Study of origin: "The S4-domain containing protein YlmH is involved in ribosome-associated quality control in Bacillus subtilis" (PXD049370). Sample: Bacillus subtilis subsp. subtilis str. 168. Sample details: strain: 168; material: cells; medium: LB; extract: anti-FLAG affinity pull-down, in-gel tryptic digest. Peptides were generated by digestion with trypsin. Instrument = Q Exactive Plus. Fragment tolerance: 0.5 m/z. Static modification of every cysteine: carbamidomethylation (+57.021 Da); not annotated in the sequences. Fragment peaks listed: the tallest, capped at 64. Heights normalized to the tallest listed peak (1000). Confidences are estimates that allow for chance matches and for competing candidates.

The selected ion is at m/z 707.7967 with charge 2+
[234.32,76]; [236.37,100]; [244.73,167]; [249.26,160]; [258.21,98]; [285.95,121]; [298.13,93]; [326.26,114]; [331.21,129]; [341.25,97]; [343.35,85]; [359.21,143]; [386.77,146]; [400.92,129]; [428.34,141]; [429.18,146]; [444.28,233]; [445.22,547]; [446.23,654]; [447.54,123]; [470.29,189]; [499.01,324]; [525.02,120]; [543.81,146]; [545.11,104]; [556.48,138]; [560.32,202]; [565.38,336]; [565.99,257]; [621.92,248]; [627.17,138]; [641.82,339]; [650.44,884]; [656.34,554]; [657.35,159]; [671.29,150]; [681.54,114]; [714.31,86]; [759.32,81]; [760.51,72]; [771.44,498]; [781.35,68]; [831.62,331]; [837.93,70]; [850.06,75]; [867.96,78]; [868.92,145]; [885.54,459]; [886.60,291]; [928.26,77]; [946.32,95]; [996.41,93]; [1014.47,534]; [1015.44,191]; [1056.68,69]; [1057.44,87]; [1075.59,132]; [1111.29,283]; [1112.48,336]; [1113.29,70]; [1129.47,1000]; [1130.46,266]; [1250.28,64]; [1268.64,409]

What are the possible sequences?
DGLDENDWEGHK
Confidence in the match: 0.99

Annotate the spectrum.
  258.21 a3
  341.25 y3
  470.29 y4
  565.38 y9++
  621.92 y10++
  650.44 y11++
  656.34 y5
  657.35 y5 13C
  759.32 b7
  771.44 y6
  885.54 y7
  886.60 y7 13C
  928.26 b8-NH3
  1014.47 y8
  1015.44 y8 13C
  1057.44 b9-NH3
  1112.48 y9-NH3
  1113.29 y9-NH3 13C
  1129.47 y9
  1130.46 y9 13C
  1268.64 b11

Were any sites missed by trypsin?
None were missed.

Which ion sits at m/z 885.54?
Assignment for m/z 885.54: y7, i.e. the last 7 residues (NDWEGHK), charge 1+.

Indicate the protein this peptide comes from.
Enolase (eno, P37869), residues 288 to 299.

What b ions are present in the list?
b7 and b11.